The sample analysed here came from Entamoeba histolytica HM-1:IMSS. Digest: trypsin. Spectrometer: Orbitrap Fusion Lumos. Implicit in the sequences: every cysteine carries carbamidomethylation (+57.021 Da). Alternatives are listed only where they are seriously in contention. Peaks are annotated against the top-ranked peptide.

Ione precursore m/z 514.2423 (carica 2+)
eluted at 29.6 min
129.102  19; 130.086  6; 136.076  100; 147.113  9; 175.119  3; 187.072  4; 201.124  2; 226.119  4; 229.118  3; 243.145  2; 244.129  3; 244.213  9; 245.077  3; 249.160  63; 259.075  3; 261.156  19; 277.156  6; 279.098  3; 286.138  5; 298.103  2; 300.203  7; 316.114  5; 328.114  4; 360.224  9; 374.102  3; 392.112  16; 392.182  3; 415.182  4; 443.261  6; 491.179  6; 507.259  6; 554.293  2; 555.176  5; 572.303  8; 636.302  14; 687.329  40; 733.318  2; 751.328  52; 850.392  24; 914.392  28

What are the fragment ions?
imm(Y) 136.076, a2 249.160, y6 751.328, y6-64 687.329, y7 914.392, y7-64 850.392, y1-18 129.102, y2 261.156, int(DEM(ox)) 392.112, y5 636.302, y1 147.113, y3 360.224, y5-64 572.303, b2 277.156, int(DEM(ox)V) 491.179, y4-64 443.261, y4 507.259, y1-17 130.086, int(YDEM(ox)) 555.176, int(YD) 279.098, int(DE) 245.077, y2-17 244.129, b3 392.182, int(DEM(ox)-18) 374.102, y6-18 733.318, y2-18 243.145

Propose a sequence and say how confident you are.
LYDEM(ox)VNK (confident, 99%)

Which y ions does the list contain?
y1, y2, y3, y4, y5, y6 and y7.

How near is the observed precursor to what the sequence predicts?
From the calculated m/z, 514.2419, an error of +0.8 ppm follows.

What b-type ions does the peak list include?
b2 and b3.